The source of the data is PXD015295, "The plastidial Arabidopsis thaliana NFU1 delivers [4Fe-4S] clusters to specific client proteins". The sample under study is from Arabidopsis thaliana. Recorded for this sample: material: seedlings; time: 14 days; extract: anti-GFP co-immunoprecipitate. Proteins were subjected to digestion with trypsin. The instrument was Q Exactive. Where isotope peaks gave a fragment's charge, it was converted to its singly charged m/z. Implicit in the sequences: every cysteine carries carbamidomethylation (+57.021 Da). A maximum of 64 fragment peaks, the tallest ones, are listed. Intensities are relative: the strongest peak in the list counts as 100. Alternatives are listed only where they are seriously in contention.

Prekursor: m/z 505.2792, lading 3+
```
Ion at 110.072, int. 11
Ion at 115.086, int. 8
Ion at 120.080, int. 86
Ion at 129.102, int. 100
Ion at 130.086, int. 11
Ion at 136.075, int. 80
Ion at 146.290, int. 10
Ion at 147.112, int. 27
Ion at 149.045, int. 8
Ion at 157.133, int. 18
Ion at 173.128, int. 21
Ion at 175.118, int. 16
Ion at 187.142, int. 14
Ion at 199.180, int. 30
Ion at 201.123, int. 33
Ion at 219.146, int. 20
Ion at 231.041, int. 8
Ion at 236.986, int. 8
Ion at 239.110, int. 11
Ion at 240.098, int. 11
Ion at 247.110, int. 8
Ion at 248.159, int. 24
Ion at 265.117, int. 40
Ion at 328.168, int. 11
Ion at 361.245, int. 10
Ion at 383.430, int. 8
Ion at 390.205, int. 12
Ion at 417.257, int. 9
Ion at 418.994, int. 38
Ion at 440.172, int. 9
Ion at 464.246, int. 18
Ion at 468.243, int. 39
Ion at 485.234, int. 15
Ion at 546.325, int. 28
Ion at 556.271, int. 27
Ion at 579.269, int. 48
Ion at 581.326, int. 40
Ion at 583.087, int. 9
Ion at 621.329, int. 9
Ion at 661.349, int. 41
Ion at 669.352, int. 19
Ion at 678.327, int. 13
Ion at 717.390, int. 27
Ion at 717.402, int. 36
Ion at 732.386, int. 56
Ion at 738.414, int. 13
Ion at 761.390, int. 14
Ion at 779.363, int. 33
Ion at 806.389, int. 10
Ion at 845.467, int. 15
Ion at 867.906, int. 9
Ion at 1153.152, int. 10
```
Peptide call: QQAEVILADGQLTK
Match confidence: 99%
Calculated monoisotopic mass: 1512.8148 Da
Matched intensity: 32%
Cleavages seen: 8 of 13
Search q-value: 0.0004
Neutral mass: 1512.816 Da
Order taken from the database: Q1-V5, G10-Q11
Fragment annotation: 129.10 (y1-H2O), 130.09 (y1-NH3), 147.11 (y1), 239.11 (b2-H2O), 240.10 (b2-NH3), 248.16 (y2), 361.25 (y3), 440.17 (b4-NH3), 546.33 (y5), 556.27 (b5), 661.35 (y6), 669.35 (b6), 732.39 (y7), 845.47 (y8)